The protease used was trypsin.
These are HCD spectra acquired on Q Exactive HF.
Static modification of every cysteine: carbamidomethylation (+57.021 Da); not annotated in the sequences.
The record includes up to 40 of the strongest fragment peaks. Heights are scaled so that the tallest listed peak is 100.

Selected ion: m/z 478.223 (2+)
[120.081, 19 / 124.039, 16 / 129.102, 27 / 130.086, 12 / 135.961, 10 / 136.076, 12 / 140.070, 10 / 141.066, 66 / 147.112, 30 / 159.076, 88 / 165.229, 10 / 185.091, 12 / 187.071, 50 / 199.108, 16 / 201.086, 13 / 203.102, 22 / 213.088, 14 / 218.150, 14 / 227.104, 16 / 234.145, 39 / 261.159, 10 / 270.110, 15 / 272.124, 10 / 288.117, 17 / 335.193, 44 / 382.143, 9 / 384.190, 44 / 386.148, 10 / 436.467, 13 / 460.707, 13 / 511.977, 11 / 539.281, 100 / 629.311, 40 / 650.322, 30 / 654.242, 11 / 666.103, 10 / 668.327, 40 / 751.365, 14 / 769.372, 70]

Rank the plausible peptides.
GETEGFTSK - 99%

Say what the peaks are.
120.081: imm F, 129.102: y1-18, 130.086: y1-17, 147.112: y1, 159.076: a2, 187.071: b2, 234.145: y2, 270.110: b3-18, 288.117: b3, 335.193: y3, 539.281: y5, 668.327: y6, 751.365: y7-18, 769.372: y7